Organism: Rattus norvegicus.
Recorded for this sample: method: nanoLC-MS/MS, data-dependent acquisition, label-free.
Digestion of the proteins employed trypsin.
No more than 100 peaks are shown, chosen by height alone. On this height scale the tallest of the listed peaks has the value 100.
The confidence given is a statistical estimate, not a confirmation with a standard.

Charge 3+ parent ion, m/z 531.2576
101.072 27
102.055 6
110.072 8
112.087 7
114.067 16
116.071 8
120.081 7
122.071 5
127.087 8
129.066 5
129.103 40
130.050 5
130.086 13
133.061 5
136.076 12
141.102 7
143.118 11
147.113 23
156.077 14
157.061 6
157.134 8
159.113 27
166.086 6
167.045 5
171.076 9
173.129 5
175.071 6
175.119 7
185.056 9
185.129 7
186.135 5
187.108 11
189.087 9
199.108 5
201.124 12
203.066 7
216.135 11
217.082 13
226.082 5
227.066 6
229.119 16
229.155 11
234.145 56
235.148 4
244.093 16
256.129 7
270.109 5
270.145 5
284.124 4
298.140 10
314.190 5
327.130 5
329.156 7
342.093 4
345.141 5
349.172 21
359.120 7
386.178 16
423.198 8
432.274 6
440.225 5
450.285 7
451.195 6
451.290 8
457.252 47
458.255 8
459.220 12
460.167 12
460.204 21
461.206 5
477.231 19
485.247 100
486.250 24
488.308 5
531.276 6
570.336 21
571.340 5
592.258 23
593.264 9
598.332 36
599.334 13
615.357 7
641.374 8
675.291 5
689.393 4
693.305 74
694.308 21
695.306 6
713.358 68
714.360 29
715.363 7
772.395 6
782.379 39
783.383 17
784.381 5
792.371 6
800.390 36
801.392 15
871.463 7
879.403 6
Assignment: [Carbamidomethyl]-RDGVLDSVTDQDSK
Estimated confidence: leaning
Other possibilities: RD[Carbamidomethyl]GVLDSVTDQDSK (doubtful)
These differ only in where the modification sits.
Peak annotations (best match): imm. Q (101.072), imm. R-NH3 (112.087), y1-H2O (129.103), y1-NH3 (130.086), y1 (147.113), b2-H2O 2+ (156.077), internal SV-CO (159.113), y3-H2O 2+ (166.086), internal VT-CO (173.129), internal DS-CO (175.071), internal DS-H2O (185.056), a1 (186.135), internal SV (187.108), internal TD-CO (189.087), internal VT (201.124), internal DS (203.066), y2-H2O (216.135), internal TD (217.082), internal LD (229.119), y2 (234.145), y2 M+1 (235.148), internal DQ (244.093), internal TDQ-H2O (327.130), b2 (329.156), internal TDQ (345.141), y3 (349.172), internal DQD (359.120), b3 (386.178), a4 (457.252), a4 M+1 (458.255), y4-H2O (459.220), internal TDQD (460.167), y4-NH3 (460.204), y4-NH3 M+1 (461.206), y4 (477.231), b4 (485.247), b4 M+1 (486.250), a5 (570.336), a5 M+1 (571.340), y5 (592.258), y5 M+1 (593.264), b5 (598.332), b5 M+1 (599.334), y6-H2O (675.291), y6 (693.305), y6 M+1 (694.308), y6 M+2 (695.306), b6 (713.358), b6 M+1 (714.360), b6 M+2 (715.363), a7 (772.395), b7-H2O (782.379), b7-H2O M+1 (783.383), b7-H2O M+2 (784.381), y7 (792.371), b7 (800.390), b7 M+1 (801.392), y8 (879.403)